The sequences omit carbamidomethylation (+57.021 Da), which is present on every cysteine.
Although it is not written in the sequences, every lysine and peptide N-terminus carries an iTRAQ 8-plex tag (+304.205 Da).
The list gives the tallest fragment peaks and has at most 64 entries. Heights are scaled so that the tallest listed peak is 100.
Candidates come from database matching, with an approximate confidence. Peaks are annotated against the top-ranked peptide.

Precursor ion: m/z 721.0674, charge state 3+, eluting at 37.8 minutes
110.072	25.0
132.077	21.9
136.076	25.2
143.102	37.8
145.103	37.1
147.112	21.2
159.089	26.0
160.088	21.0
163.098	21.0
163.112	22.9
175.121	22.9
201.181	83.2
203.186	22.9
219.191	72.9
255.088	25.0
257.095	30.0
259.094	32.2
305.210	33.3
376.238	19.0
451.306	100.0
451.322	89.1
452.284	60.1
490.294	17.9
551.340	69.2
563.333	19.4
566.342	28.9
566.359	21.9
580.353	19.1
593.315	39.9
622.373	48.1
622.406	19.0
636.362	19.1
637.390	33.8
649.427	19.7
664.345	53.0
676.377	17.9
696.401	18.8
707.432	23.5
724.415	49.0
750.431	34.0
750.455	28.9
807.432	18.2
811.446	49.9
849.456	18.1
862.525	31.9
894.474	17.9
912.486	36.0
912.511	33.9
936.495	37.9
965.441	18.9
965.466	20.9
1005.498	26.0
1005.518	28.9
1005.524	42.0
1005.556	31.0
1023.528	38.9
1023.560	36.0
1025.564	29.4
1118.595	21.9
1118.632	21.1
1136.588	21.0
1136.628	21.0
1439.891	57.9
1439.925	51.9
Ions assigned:
- 451.322: y1
- 566.342: y2
- 637.390: y3
- 724.415: y4
- 811.446: y5
- 912.486: y6
- 1025.564: y7
- 452.284: b1
- 551.340: b2
- 750.455: b4
- 936.495: b6
- 1023.528: b7
- 1136.628: b8
- 894.474: y6-H2O
- 1005.524: b7-H2O
- 1118.632: b8-H2O
Call: FVAQGESLLTSSADK (confidence 99%)
Elemental formula: C81[13C]14H157N23[15N]2O31
Monoisotopic mass: 2160.1888 Da
Matched intensity: 31%
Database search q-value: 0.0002
Neutral mass: 2160.180 Da

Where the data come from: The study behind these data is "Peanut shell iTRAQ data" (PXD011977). The sample is from Arachis hypogaea. Recorded for this sample: run type: fraction series; material: shell; extract: high-pH reversed-phase peptide fraction; itraq channels: mixed treatment conditions. The peptides result from digestion with trypsin. Spectrometer: TripleTOF 5600.